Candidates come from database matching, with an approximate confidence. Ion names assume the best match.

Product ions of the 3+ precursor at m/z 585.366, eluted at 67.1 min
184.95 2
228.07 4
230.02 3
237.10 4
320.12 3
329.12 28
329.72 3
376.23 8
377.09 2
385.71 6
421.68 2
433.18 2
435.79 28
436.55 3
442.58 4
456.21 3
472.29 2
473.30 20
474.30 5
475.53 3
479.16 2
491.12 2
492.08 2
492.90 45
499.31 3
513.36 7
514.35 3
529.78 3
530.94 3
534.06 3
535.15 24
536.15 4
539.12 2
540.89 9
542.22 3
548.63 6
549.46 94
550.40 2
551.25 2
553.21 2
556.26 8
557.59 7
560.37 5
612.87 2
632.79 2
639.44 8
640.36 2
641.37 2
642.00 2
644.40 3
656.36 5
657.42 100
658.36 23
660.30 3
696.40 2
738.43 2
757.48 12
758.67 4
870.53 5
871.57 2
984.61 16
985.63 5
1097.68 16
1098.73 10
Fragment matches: {"376.23": "y1", "473.30": "y2", "560.37": "y3", "657.42": "y4", "385.71": "y5++", "499.31": "y7++", "644.40": "b4", "757.48": "b5", "870.53": "b6", "435.79": "b6++", "984.61": "b7", "492.90": "b7++", "1097.68": "b8", "549.46": "b8++", "639.44": "y4-H2O", "329.12": "b1 or y4++", "377.09": "y1 isotope", "474.30": "y2 isotope", "658.36": "y4 isotope", "758.67": "b5 isotope", "871.57": "b6 isotope", "985.63": "b7 isotope", "1098.73": "b8 isotope"}
Proposed sequence: [+229.1629]-VSLDLLNLPSPK[+229.1629], probability 99%
Elemental formula: C75[13C]8H142N16[15N]2O22
Calculated monoisotopic mass: 1753.0755 Da
Backbone bonds with an ion: 8 of 11
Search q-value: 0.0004
Source protein: Uncharacterized protein (PECAL_5P15180, A0A8J2WQV8)
Location: 185-196
Taxon: Pelagomonas calceolata
Order taken from the database: V1-D4

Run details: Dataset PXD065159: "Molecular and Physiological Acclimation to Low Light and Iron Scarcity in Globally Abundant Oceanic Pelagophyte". Sampled organism(s): Pelagomonas calceolata. Recorded for this sample: strain: CCMP1756; material: cells; medium: Aquil synthetic seawater; mixed conditions: iron replete, deplete and resupply at high and low light, day and night, plus pooled reference; fraction: 9. Proteolytic enzyme: trypsin. Fragment spectra were generated by CID and measured on LTQ Orbitrap Velos. Fragments were measured at unit resolution, so match them within 0.5 m/z.